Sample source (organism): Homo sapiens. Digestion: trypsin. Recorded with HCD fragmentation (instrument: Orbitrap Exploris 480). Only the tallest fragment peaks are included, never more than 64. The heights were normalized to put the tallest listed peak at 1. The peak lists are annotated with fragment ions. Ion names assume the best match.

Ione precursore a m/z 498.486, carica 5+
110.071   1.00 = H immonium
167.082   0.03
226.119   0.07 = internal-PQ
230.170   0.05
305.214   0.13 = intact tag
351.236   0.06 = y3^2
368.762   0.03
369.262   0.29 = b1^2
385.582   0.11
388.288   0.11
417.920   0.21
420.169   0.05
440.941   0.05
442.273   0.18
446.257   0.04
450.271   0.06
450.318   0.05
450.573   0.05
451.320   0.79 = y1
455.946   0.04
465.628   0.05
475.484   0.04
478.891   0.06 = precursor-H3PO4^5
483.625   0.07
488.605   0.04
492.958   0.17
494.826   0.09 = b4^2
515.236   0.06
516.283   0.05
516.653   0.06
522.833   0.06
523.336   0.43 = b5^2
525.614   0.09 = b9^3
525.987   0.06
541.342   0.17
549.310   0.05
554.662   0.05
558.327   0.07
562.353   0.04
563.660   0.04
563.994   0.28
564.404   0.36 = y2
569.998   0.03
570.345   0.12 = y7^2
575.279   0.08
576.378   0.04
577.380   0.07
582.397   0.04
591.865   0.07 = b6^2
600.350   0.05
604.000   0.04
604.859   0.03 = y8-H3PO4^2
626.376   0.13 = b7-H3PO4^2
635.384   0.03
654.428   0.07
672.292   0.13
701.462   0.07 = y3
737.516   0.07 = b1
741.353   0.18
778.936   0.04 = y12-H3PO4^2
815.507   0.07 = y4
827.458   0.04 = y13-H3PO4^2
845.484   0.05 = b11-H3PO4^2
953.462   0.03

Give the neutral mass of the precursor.
(m/z − 1.00728) × 5 = 2487.394 Da.

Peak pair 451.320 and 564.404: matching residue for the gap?
For a gap of 113.084, the match is leucine or isoleucine (L/I), with residue mass 113.084.

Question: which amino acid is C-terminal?
K, lysine.

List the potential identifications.
- (+304.21)-K(+304.21)PPGGHS(+79.97)PQVNHLK(+304.21), probability 99%

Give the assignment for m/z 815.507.
The ion at m/z 815.507 is y4, corresponding to the last 4 residues (NHLK), charge 1+.

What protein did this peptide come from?
Zinc finger protein 592 (ZNF592, Q92610), residues 1083 to 1096.

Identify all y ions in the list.
y1, y2, y3, y4 and y7.